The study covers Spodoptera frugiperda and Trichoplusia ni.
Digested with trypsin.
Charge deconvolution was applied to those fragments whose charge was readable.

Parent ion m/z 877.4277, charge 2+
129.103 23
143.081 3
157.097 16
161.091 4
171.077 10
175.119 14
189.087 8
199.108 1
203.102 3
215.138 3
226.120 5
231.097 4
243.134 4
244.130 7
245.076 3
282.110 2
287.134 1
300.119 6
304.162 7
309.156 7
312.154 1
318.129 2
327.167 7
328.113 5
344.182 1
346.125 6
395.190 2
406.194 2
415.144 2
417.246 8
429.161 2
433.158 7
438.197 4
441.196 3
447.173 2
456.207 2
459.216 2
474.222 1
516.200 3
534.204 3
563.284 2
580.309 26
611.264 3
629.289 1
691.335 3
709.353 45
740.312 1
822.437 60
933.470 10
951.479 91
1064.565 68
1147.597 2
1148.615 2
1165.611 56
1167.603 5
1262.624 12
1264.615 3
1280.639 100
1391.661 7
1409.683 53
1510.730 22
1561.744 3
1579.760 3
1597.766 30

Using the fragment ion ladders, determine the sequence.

The neutral mass calculated from the precursor m/z 877.4277 and charge 2+ is 1752.841 Da.

y-ion ladder, read starting at the C-terminus, from H2O plus a proton (19.018):
y1 175.119: +156.101 = R
y2 304.162: +129.043 = E
y3 417.246: +113.084 = L/I
y4 580.309: +163.063 = Y
y5 709.353: +129.044 = E
y6 822.437: +113.084 = L/I
y7 951.479: +129.042 = E
y8 1064.565: +113.086 = L/I
y9 1165.611: +101.046 = T
y10 1280.639: +115.028 = D
y11 1409.683: +129.044 = E
y12 1510.730: +101.047 = T
y13 1597.766: +87.036 = S
Intact peptide (MH+) less the final y ion: 156.08 = a gap that could be R, or G + V

Reading from the N-terminal end, the b series starts at a proton (1.007):
b ion 157.097: +156.090 = a gap that could be R, or G + V
b ion 244.130: +87.033 = S
b ion 474.222: +230.092 = a gap that could be E + T, or M + V

Partial sequence: {156.090}STEDTLELEYLER. Each L may be isoleucine.

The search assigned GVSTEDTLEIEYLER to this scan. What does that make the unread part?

Gap 156.090 -> GV (156.090)
Calculated mass 1752.842 Da; observed 1752.841 Da.

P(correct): 99%
Peak annotations:
mz,ion
129.103,a2
157.097,b2
161.091,int. ST-CO
171.077,int. ST-H2O
175.119,y1
189.087,int. ST
203.102,int. TE-CO
215.138,int. TL
226.120,b3-H2O
231.097,int. TE
243.134,int. LE
244.130,b3
245.076,int. ED
287.134,y2-NH3
300.119,int. STE-H2O
304.162,y2
318.129,int. STE
327.167,b4-H2O
328.113,int. TED-H2O
344.182,int. TLE
346.125,int. TED
417.246,y3
433.158,int. STED
447.173,int. TEDT
456.207,b5-H2O
474.222,b5
563.284,y4-NH3
580.309,y4
709.353,y5
822.437,y6
933.470,y7-H2O
951.479,y7
1064.565,y8
1147.597,y9-H2O
1165.611,y9
1262.624,y10-H2O
1280.639,y10
1391.661,y11-H2O
1409.683,y11
1510.730,y12
1597.766,y13